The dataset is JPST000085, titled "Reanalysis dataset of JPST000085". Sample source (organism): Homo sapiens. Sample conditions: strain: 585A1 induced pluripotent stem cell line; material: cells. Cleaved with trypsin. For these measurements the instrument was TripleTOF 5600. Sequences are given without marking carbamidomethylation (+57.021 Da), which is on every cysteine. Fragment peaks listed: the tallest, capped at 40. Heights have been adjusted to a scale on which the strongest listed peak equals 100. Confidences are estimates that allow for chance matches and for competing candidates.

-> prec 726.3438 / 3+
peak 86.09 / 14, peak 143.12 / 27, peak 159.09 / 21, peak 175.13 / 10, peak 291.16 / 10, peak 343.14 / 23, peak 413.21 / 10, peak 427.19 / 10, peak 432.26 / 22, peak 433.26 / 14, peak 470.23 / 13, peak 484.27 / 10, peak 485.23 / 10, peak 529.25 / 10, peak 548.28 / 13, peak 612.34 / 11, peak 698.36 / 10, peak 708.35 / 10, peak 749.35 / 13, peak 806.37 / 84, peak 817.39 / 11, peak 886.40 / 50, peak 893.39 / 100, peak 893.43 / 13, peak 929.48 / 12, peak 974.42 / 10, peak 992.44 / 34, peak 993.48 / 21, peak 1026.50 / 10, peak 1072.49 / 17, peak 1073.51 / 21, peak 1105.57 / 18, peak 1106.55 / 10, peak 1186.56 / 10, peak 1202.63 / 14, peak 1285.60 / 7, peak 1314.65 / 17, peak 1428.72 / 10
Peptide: CLSVSPGGQWLVSGSDDGSLR (fairly confident, 90%)
Modifications: only the fixed ones; Chemical formula: C91H145N27O33S; Theoretical neutral mass: 2176.0219 Da; Explained intensity: 49%; Bond coverage: 6 of 20; Protein: Ribosome biogenesis protein BOP1 (BOP1, Q14137); Observed mass: 2176.010 Da
Assignments: immonium L/I (86.09) | b3-H2O (343.14) | y4 (432.26) | b5-H2O (529.25) | y7 (749.35) | y8 (806.37) | b9 (886.40) | y9 (893.39) | b10 (1072.49) | y11 (1105.57) | b14 (1428.72)